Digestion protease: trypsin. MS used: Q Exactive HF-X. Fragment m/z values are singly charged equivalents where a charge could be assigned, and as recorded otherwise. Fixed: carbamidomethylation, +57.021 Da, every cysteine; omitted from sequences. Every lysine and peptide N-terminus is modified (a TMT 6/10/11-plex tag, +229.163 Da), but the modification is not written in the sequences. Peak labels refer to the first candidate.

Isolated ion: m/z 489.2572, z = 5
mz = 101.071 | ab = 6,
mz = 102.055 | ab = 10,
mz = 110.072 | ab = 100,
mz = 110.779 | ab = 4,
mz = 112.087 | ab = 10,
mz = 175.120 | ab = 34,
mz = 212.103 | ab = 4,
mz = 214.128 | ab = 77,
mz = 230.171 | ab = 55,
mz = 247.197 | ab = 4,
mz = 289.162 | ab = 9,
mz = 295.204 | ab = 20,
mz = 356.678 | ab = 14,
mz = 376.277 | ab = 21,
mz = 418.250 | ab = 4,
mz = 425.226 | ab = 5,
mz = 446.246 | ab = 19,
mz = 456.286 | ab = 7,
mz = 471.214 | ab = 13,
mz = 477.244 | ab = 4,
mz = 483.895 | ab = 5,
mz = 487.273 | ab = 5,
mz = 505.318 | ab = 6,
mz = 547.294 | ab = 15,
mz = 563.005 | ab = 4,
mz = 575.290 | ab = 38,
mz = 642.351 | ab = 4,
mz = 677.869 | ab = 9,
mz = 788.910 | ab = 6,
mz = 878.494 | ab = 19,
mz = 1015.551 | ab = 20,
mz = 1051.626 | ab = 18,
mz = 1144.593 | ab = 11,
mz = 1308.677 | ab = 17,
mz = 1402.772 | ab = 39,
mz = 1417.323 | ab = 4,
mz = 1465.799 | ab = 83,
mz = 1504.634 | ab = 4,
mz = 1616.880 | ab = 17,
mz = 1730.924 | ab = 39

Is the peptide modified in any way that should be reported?
Modifications to report: none.

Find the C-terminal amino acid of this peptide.
Arginine, i.e. R.

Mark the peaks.
175.12 is y1 +R; 295.20 is y3^2 +KG; 878.49 is y6 +SSD; 1015.55 is y7 +H; 1144.59 is y8 +E; 1616.88 is y10 +DK; 1730.92 is y11 +N; 446.25 is b2 +SE; 575.29 is b3 +E; 356.68 is b4^2 +H; 471.21 is b6^2 +ND; 418.25 is a2; 547.29 is a3; 102.06 is E immonium; 110.07 is H immonium; 112.09 is R-NH3 immonium; 230.17 is cleaved tag

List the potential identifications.
SEEHNDKEHSSDKGR [confident, 99%]